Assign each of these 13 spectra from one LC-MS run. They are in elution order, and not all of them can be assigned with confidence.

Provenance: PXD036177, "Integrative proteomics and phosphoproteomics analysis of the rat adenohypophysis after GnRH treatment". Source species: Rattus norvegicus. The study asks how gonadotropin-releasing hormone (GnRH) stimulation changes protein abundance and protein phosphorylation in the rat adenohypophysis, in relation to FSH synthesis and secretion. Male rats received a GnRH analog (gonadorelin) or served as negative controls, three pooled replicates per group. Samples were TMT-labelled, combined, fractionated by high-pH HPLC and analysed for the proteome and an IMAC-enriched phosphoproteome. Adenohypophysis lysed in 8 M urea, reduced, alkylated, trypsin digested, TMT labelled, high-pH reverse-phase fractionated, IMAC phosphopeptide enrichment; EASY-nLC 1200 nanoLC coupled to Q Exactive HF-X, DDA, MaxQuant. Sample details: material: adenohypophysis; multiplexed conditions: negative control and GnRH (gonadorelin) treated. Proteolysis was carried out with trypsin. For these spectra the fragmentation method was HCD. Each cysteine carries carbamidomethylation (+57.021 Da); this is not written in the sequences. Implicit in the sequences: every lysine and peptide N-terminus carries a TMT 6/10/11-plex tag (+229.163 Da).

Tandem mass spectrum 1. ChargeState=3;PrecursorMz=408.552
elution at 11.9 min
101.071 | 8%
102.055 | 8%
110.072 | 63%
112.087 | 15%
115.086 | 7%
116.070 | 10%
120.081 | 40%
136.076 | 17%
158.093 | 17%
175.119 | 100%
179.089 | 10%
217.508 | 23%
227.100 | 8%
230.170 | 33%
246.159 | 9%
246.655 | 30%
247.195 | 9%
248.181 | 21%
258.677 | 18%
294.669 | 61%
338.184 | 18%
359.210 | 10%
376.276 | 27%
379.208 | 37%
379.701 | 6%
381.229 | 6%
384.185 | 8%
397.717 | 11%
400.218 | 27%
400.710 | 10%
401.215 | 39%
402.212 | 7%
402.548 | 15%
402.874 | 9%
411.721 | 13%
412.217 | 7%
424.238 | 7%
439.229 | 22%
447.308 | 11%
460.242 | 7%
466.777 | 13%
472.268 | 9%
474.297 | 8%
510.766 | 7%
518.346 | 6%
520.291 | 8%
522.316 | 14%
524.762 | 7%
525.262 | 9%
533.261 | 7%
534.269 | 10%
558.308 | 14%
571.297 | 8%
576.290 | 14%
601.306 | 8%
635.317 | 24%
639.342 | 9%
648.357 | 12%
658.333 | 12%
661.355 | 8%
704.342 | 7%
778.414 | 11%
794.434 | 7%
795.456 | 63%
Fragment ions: imm E 102.055 | imm R-NH3 112.087 | imm F 120.081 | y1-NH3 158.093 | y1 175.119 | tag ion 230.170 | b3²⁺ 294.669 | b4²⁺ 338.184 | y3-NH3 384.185 | y3 401.215 | precursor-H2O³⁺ 402.212 | precursor-NH3³⁺ 402.548 | b5²⁺ 411.721 | b6²⁺ 460.242 | b7²⁺ 524.762 | b7²⁺ isotope 525.262 | b3-NH3 571.297 | y5 635.317 | b4-NH3 658.333
Putative IDs:
  RSDSFPER picked at isotope +1, fairly high, 90%

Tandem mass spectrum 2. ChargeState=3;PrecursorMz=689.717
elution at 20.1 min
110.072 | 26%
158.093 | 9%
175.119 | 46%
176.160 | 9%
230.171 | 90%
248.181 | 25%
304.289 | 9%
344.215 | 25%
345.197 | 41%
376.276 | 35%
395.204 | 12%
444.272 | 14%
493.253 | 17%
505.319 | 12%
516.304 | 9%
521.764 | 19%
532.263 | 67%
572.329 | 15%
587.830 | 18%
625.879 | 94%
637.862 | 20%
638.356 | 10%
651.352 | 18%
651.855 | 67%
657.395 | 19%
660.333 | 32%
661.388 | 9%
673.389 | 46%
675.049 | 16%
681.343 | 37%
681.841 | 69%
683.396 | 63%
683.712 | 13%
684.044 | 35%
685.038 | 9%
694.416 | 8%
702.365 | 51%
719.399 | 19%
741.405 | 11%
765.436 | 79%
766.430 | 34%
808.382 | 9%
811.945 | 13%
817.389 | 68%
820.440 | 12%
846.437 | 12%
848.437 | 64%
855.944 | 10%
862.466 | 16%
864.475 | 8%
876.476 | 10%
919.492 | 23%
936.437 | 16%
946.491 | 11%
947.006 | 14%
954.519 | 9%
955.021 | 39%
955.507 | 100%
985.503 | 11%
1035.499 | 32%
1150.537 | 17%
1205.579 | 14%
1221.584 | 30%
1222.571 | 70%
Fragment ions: tag ion 230.171 | b1 344.215 | y1 376.276 | y2 505.319 | b3 516.304 | b7²⁺ 587.830 | y6²⁺ 625.879 | y3-NH3 651.352 | b8²⁺ 651.855 | y7²⁺ 683.396 | precursor-H2O³⁺ 683.712 | precursor-NH3³⁺ 684.044 | b5 702.365 | y4 765.436 | y10²⁺ 811.945 | b6 817.389 | b11²⁺ 846.437 | y11²⁺ 862.466 | y5-NH3 876.476
Putative IDs:
  NTAADDKQPYEK, high, 99%

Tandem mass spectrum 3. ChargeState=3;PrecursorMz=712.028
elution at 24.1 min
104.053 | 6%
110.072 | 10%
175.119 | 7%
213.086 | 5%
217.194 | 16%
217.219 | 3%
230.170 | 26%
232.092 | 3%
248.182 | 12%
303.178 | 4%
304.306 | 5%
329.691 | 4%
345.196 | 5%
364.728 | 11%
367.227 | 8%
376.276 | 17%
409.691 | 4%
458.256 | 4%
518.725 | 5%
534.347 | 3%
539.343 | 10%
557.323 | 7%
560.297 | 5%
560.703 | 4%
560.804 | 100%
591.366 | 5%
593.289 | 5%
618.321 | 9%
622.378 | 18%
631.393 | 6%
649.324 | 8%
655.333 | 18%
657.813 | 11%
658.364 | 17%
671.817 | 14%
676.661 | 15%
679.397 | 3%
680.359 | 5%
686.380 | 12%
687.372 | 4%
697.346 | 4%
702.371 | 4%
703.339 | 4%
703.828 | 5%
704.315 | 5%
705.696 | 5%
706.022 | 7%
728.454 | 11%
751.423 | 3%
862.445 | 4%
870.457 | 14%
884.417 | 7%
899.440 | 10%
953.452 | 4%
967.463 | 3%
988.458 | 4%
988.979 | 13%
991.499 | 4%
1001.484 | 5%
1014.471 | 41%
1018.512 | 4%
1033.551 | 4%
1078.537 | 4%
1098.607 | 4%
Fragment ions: imm H 110.072 | tag ion 230.170 | y5²⁺ 364.728 | b1 367.227 | y1 376.276 | b7²⁺ 518.725 | y3 534.347 | y9²⁺ 618.321 | y4 631.393 | precursor-H2O³⁺ 706.022 | y5 728.454 | y6-H2O 870.457 | y14²⁺ 884.417 | b6 899.440 | y8 1098.607
Putative IDs:
  HSQTTDDPLCPPGTK plus a sodium ion in place of a proton (+21.982 Da), site not determined, fairly high, 90%

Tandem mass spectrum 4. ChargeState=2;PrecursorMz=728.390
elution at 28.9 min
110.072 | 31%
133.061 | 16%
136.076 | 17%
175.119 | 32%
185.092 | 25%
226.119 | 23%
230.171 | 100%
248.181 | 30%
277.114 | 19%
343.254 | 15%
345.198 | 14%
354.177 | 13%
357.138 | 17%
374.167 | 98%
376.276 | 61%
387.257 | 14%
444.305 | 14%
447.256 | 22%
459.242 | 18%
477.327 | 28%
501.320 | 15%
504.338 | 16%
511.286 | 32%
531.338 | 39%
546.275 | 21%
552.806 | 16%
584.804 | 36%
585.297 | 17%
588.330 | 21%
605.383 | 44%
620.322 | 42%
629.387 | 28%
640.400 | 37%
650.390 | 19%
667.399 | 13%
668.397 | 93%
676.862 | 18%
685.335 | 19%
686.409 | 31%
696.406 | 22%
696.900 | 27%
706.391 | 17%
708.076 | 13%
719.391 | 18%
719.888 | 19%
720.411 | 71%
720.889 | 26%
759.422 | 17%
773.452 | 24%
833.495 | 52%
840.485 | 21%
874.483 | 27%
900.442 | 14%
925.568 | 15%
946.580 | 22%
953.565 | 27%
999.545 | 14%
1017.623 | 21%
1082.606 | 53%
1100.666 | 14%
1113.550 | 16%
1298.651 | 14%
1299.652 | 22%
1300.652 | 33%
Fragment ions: y1 133.061 | tag ion 230.171 | y3 277.114 | internal AQGP 354.177 | y4-NH3 357.138 | y4 374.167 | b3 501.320 | b4 629.387 | b5-H2O 668.397 | b5 686.409 | precursor-H2O²⁺ 719.391 | precursor-H2O²⁺ isotope 719.888 | b7 840.485 | a8 925.568 | b8 953.565 | b9 1082.606
Putative IDs:
  VTAQGPGLEPSGN, high, 99%

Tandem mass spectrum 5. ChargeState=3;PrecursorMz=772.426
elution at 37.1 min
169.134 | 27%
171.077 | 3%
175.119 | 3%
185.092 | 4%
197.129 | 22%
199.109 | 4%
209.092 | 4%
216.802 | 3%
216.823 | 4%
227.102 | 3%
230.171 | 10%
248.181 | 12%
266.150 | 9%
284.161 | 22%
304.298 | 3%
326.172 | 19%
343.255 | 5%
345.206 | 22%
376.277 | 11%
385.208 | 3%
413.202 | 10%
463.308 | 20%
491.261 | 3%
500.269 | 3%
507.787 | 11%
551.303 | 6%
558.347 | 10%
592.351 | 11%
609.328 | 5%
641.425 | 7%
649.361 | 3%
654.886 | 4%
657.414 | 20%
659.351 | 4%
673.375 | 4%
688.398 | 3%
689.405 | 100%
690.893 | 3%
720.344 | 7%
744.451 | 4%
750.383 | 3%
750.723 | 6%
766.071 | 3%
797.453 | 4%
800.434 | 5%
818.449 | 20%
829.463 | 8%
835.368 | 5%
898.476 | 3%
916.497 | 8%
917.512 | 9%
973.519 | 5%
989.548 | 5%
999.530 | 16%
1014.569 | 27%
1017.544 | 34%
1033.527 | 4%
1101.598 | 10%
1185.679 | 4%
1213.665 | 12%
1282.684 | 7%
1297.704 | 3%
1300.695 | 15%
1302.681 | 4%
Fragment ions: internal PV-CO 169.134 | internal SP 185.092 | internal PV 197.129 | internal TP 199.109 | internal EP-H2O 209.092 | internal EP 227.102 | tag ion 230.171 | internal PVS-H2O 266.150 | internal PVS 284.161 | internal PVE 326.172 | b1 343.255 | y4²⁺ 345.206 | y1 376.277 | internal STPV 385.208 | internal SPVE 413.202 | y2 463.308 | y7²⁺ 507.787 | y8²⁺ 551.303 | b3 558.347 | y3 592.351 | internal PVSPVE 609.328 | y10²⁺ 649.361 | b4 657.414 | y4 689.405 | y5-H2O 800.434 | y5 818.449 | b6 829.463 | b7-H2O 898.476 | b7 916.497 | y6 917.512 | a8 989.548 | b8-H2O 999.530 | y7 1014.569 | b8 1017.544 | y8 1101.598 | b10 1213.665 | b11-H2O 1282.684 | b11 1300.695
Putative IDs:
  LSQVN(deam)GSTPVSPVEPESK picked at isotope +1, fairly high, 90%

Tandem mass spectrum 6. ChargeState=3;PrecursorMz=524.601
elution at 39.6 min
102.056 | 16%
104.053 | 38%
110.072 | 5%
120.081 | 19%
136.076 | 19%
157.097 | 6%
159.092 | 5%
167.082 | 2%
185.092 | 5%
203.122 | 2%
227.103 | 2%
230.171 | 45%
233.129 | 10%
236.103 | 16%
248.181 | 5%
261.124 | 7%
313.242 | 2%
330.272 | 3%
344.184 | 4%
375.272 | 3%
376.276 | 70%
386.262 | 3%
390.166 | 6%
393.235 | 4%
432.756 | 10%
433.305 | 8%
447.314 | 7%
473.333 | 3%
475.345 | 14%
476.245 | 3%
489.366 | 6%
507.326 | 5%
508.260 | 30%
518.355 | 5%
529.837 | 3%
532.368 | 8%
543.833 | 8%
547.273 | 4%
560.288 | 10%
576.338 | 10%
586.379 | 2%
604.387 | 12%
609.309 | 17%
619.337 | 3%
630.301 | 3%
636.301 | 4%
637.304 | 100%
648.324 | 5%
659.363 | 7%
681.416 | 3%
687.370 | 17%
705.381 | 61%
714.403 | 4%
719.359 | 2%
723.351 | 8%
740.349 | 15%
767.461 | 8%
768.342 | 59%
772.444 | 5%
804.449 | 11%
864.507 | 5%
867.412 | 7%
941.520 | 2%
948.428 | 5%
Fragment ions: imm E 102.056 | imm M 104.053 | imm Y 136.076 | tag ion 230.171 | y1 376.276 | b1 393.235 | b2 508.260 | y3 576.338 | a3 609.309 | b3 637.304 | y4-H2O 687.370 | y4 705.381 | a4 740.349 | b4 768.342 | y5 804.449 | b5 867.412
Putative IDs:
  YDEMVES(-h2o)MK, medium, 80%
  YDEMVE(-h2o)SMK, very low, 5%
Positional isomers that this scan does not fully resolve.

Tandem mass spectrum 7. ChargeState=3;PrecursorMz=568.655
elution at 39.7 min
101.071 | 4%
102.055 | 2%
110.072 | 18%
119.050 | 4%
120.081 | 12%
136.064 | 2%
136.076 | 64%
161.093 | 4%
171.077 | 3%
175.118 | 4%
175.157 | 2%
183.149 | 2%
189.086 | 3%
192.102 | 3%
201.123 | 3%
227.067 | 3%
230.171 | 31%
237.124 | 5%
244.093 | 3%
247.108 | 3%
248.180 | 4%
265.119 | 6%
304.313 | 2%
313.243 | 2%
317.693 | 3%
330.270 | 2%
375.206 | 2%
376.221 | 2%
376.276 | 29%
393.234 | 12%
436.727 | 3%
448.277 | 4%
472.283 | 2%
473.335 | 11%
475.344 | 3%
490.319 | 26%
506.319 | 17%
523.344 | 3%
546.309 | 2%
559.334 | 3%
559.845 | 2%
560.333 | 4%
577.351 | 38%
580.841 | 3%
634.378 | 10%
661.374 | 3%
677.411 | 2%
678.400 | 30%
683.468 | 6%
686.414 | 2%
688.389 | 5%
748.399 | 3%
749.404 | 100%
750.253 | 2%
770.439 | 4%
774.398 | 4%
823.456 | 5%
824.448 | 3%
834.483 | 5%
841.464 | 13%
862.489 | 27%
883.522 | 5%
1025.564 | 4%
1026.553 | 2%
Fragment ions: imm Q 101.071 | imm Y 136.076 | internal TS-CO 161.093 | internal TS-H2O 171.077 | internal TS 189.086 | tag ion 230.171 | internal YT-CO 237.124 | internal QD 244.093 | internal YT-H2O 247.108 | internal YT 265.119 | y1 376.276 | b1 393.234 | y2 490.319 | b2 506.319 | y3 577.351 | b3 634.378 | y4-NH3 661.374 | y4 678.400 | b4 749.404 | y5-H2O 823.456 | y5 841.464 | b5 862.489
Putative IDs:
  YLQDIYTSNK picked at isotope +1, high, 99%

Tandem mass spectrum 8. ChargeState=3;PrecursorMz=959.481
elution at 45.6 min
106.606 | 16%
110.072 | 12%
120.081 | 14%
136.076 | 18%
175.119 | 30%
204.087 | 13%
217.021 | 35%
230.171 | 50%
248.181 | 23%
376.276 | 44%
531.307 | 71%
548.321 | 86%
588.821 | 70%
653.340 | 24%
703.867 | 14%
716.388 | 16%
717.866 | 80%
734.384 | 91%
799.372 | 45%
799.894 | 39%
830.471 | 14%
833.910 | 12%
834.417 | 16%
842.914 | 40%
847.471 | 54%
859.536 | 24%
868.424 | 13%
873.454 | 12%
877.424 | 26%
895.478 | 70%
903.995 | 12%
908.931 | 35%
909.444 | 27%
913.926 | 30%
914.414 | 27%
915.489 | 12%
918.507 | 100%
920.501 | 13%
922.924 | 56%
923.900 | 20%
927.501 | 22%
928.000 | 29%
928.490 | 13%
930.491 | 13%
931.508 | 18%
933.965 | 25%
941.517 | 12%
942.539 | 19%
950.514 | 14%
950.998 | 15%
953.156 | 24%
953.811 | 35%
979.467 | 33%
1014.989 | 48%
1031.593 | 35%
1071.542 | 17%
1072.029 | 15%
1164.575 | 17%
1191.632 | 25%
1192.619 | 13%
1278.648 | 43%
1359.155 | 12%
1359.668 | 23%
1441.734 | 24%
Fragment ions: imm Y 136.076 | y1 175.119 | tag ion 230.171 | b5²⁺ 531.307 | y4 548.321 | b6²⁺ 588.821 | b7²⁺ 653.340 | b8²⁺ 717.866 | y6 734.384 | b10-H2O²⁺ 833.910 | b10-H2O²⁺ isotope 834.417 | b10²⁺ 842.914 | y7 847.471 | b11-H2O²⁺ 913.926 | b11-NH3²⁺ 914.414 | y8 918.507 | b11²⁺ 922.924 | precursor-H2O³⁺ 953.156 | b12²⁺ 979.467 | b13²⁺ 1014.989 | y9 1031.593 | b14²⁺ 1071.542 | b16²⁺ 1164.575 | y10 1191.632 | y11 1278.648 | y12 1441.734
Putative IDs:
  VKEMDDEEYSCIALGEPLYR picked at isotope +1, high, 99%

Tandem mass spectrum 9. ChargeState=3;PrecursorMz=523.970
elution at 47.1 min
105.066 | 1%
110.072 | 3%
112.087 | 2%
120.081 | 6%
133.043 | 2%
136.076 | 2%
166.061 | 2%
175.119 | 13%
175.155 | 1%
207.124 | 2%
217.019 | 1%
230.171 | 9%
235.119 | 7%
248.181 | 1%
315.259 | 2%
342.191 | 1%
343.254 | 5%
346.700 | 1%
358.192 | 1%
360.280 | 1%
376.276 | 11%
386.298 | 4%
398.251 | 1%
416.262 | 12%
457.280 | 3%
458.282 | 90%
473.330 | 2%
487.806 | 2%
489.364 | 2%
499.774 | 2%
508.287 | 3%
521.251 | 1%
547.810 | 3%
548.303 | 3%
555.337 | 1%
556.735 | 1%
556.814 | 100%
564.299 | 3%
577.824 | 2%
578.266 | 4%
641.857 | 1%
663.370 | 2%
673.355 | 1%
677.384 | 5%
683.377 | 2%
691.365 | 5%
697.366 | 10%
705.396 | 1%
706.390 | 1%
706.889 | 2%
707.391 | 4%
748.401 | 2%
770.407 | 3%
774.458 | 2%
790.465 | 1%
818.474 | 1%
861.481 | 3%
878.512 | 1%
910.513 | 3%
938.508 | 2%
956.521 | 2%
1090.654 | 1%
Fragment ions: imm H 110.072 | imm R-NH3 112.087 | y1 175.119 | internal PH-CO 207.124 | tag ion 230.171 | internal PH 235.119 | a1 315.259 | b1 343.254 | b4²⁺ 346.700 | y3-H2O 398.251 | y3 416.262 | b2 458.282 | y8-NH3²⁺ 499.774 | y8²⁺ 508.287 | y9-H2O²⁺ 547.810 | y9-NH3²⁺ 548.303 | b3 555.337 | y9²⁺ 556.814 | b8²⁺ 577.824 | b9²⁺ 641.857 | internal PHLVLD(na) 697.366 | y6-NH3 748.401 | y7-NH3 861.481 | y7 878.512
Putative IDs:
  LDPHLVLDQLR + a sodium ion in place of a proton (+21.982 Da) (site open), fairly high, 90%

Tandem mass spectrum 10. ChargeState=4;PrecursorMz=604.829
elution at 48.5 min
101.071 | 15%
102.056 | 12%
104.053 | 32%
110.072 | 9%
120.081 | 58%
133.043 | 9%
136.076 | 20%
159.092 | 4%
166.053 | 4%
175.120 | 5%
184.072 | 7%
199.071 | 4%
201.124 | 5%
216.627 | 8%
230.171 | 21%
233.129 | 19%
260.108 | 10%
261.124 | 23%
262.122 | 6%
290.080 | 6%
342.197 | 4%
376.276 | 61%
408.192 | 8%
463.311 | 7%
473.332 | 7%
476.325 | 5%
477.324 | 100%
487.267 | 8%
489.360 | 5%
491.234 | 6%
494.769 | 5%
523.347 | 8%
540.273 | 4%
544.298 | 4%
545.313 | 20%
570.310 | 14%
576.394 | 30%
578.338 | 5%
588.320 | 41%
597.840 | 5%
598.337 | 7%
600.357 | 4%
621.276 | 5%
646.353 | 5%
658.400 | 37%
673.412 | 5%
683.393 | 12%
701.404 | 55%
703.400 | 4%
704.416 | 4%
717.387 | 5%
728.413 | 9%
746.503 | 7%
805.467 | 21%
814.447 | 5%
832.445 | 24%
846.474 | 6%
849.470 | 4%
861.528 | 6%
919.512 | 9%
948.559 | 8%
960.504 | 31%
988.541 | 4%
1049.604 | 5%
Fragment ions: imm Q 101.071 | imm M 104.053 | imm F 120.081 | imm Y 136.076 | internal VT 201.124 | tag ion 230.171 | internal PY-CO 233.129 | internal MQ 260.108 | internal PY 261.124 | y1 376.276 | internal PYF 408.192 | y2 477.324 | b3 487.267 | b4-H2O 570.310 | y3 576.394 | b4 588.320 | a5 673.412 | b5-H2O 683.393 | b5 701.404 | y5 746.503 | b6 832.445 | y6 861.528 | y7 948.559 | b7 960.504 | y8 1049.604
Putative IDs:
  DAATIMQPYFTSN(deam)GLVTK, high, 98%

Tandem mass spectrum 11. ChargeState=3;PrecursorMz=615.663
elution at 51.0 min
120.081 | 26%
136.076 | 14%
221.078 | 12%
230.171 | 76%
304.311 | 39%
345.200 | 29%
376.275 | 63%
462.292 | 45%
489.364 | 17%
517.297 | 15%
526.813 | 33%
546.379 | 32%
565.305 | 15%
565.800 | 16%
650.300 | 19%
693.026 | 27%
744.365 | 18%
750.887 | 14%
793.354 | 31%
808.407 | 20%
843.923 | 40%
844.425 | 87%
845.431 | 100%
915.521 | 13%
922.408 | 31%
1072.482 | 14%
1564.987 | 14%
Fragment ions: tag ion 230.171 | b1 345.200 | y1 376.275 | y6²⁺ 462.292 | y2 489.364 | y7²⁺ 526.813 | y3 546.379 | y11²⁺ 750.887 | b5 793.354 | b6 922.408
Putative IDs:
  DSTMEEILEGLK with a sodium ion in place of a proton (+21.982 Da) (unlocalised), fairly high, 90%

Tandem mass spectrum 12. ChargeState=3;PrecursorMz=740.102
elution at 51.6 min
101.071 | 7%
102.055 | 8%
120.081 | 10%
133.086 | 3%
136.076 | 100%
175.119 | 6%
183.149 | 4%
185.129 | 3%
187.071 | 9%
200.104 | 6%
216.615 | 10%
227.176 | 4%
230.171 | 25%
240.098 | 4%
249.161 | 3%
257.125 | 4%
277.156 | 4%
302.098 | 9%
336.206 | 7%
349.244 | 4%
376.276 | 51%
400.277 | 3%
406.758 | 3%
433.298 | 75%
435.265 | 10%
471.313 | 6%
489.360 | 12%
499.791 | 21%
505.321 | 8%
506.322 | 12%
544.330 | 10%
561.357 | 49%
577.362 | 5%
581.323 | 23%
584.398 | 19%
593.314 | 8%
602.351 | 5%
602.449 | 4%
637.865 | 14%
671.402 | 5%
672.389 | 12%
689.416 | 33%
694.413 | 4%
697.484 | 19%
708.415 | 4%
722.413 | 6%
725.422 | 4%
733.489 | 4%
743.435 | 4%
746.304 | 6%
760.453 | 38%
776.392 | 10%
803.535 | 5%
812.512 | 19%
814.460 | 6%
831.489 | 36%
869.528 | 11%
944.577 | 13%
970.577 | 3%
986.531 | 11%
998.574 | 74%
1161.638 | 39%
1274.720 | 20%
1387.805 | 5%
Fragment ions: imm Q 101.071 | imm E 102.055 | imm Y 136.076 | internal LA 185.129 | internal GE 187.071 | internal AQ 200.104 | internal LL 227.176 | tag ion 230.171 | internal YL-CO 249.161 | internal QQ 257.125 | internal YL 277.156 | internal N(deam)GE 302.098 | y1 376.276 | b2 400.277 | y2 433.298 | b3 471.313 | y3-NH3 544.330 | y3 561.357 | b4 584.398 | y9-NH3²⁺ 602.351 | y4-H2O 671.402 | y4-NH3 672.389 | y4 689.416 | b5 697.484 | y5 760.453 | b6 812.512 | y6-NH3 814.460 | y6 831.489 | b7 869.528 | y7 944.577 | a8 970.577 | b8 998.574 | b9 1161.638 | b10 1274.720 | b11 1387.805
Putative IDs:
  GLALLN(deam)GEYLLAAQQGK, high, 99%

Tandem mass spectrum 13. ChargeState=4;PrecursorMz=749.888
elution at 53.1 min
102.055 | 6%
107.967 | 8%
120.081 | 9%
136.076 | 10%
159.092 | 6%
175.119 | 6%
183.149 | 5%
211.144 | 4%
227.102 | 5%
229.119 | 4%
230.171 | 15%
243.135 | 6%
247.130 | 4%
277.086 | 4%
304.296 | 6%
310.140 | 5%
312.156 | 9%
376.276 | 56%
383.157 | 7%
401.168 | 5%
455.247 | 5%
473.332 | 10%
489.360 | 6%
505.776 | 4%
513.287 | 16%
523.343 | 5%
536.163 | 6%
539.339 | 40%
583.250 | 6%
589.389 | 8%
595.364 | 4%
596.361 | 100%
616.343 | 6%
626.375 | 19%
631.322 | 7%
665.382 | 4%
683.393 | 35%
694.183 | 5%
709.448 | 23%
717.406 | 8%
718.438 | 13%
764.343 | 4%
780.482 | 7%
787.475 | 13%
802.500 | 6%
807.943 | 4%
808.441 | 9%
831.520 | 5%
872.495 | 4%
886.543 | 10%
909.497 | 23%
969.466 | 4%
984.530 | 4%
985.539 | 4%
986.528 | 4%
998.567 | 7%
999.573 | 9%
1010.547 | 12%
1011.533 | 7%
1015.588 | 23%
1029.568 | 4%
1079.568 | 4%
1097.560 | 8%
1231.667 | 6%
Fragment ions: imm E 102.055 | imm Y 136.076 | internal PE 227.102 | internal LD 229.119 | tag ion 230.171 | internal EL 243.135 | internal M(ox)E 277.086 | y1 376.276 | internal EGDV 401.168 | b3 513.287 | y2 539.339 | y3 596.361 | b4 626.375 | b5-H2O 665.382 | b5 683.393 | y4 709.448 | y11-NH3²⁺ 717.406 | y5 780.482 | b7 909.497 | b9-H2O 1079.568 | b9 1097.560
Putative IDs:
  GPELGPETSM(ox)EGDVLDTLEALGYK picked at isotope +1, fairly high, 90%